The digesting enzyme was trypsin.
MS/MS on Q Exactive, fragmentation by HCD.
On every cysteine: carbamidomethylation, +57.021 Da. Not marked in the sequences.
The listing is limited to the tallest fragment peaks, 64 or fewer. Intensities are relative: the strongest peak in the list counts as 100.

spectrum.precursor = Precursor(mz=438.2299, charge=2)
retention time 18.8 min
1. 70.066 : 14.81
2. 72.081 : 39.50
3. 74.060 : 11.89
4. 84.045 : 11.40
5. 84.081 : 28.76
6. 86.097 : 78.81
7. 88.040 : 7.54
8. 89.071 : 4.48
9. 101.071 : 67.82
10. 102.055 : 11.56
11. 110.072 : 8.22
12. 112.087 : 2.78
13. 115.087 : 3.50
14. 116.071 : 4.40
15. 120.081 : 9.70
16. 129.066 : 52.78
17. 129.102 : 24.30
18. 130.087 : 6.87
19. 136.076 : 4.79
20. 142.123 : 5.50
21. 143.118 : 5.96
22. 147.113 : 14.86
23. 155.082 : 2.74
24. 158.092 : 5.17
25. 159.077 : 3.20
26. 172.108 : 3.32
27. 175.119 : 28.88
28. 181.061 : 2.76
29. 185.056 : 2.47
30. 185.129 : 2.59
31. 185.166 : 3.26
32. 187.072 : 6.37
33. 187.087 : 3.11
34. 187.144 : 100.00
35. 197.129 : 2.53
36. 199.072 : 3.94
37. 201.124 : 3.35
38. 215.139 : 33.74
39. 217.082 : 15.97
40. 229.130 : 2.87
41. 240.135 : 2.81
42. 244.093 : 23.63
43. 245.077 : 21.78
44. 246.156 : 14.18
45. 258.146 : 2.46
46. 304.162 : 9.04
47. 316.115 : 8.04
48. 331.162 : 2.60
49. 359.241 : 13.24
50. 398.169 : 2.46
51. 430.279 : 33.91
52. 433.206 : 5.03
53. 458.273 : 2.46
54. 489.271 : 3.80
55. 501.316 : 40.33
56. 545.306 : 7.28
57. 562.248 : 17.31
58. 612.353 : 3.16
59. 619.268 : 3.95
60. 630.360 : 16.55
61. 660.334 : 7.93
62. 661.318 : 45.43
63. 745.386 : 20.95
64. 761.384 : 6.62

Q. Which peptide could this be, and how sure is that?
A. TLVEEER - 0.99

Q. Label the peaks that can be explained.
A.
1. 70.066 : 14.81 ?
2. 72.081 : 39.50 V immonium
3. 74.060 : 11.89 a_1
4. 84.045 : 11.40 E-H2O immonium
5. 84.081 : 28.76 ?
6. 86.097 : 78.81 L/I immonium
7. 88.040 : 7.54 ?
8. 89.071 : 4.48 ?
9. 101.071 : 67.82 ?
10. 102.055 : 11.56 E immonium
11. 110.072 : 8.22 ?
12. 112.087 : 2.78 R-NH3 immonium
13. 115.087 : 3.50 ?
14. 116.071 : 4.40 ?
15. 120.081 : 9.70 ?
16. 129.066 : 52.78 ?
17. 129.102 : 24.30 ?
18. 130.087 : 6.87 ?
19. 136.076 : 4.79 ?
20. 142.123 : 5.50 ?
21. 143.118 : 5.96 ?
22. 147.113 : 14.86 ?
23. 155.082 : 2.74 ?
24. 158.092 : 5.17 y_1-NH3
25. 159.077 : 3.20 ?
26. 172.108 : 3.32 ?
27. 175.119 : 28.88 y_1
28. 181.061 : 2.76 ?
29. 185.056 : 2.47 ?
30. 185.129 : 2.59 ?
31. 185.166 : 3.26 ?
32. 187.072 : 6.37 ?
33. 187.087 : 3.11 ?
34. 187.144 : 100.00 a_2
35. 197.129 : 2.53 b_2-H2O
36. 199.072 : 3.94 ?
37. 201.124 : 3.35 ?
38. 215.139 : 33.74 b_2
39. 217.082 : 15.97 ?
40. 229.130 : 2.87 ?
41. 240.135 : 2.81 ?
42. 244.093 : 23.63 ?
43. 245.077 : 21.78 ?
44. 246.156 : 14.18 ?
45. 258.146 : 2.46 ?
46. 304.162 : 9.04 y_2
47. 316.115 : 8.04 ?
48. 331.162 : 2.60 y_5(2+)
49. 359.241 : 13.24 ?
50. 398.169 : 2.46 ?
51. 430.279 : 33.91 ?
52. 433.206 : 5.03 y_3
53. 458.273 : 2.46 ?
54. 489.271 : 3.80 ?
55. 501.316 : 40.33 ?
56. 545.306 : 7.28 ?
57. 562.248 : 17.31 y_4
58. 612.353 : 3.16 ?
59. 619.268 : 3.95 ?
60. 630.360 : 16.55 ?
61. 660.334 : 7.93 ?
62. 661.318 : 45.43 y_5
63. 745.386 : 20.95 ?
64. 761.384 : 6.62 ?